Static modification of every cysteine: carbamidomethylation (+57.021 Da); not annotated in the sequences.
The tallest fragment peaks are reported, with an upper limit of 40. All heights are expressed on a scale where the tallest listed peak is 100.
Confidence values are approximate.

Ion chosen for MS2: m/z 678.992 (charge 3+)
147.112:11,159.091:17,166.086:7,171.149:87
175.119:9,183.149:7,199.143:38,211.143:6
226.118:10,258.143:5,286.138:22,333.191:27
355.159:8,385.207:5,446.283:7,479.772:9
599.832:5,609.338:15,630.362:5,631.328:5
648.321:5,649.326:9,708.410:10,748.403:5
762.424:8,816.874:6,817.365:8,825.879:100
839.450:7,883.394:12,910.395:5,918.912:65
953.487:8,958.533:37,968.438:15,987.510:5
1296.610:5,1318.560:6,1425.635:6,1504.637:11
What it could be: {"VVADPQESAYNMVYLWK + a sodium ion in place of a proton (+21.982 Da) (site open)": "90%"}
Precursor neutral mass: 2033.954 Da
Fragment annotation: 147.112 -> y1; 159.091 -> Imm-W; 171.149 -> a2; 199.143 -> b2; 226.118 -> int PQ; 286.138 -> int VAD; 333.191 -> y2; 385.207 -> b4; 609.338 -> y4; 708.410 -> y5; 816.874 -> y13-18^2; 817.365 -> y13-17^2; 825.879 -> y13^2; 839.450 -> y6; 883.394 -> y14^2; 910.395 -> y15-17^2; 918.912 -> y15^2; 953.487 -> y7; 968.438 -> y16^2; 1425.635 -> y11

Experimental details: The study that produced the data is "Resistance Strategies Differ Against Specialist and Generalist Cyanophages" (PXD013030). The sample: organism: Synechococcus; treatment: cyanophage infection. The proteins were cleaved with trypsin. Instrument: Q Exactive, HCD.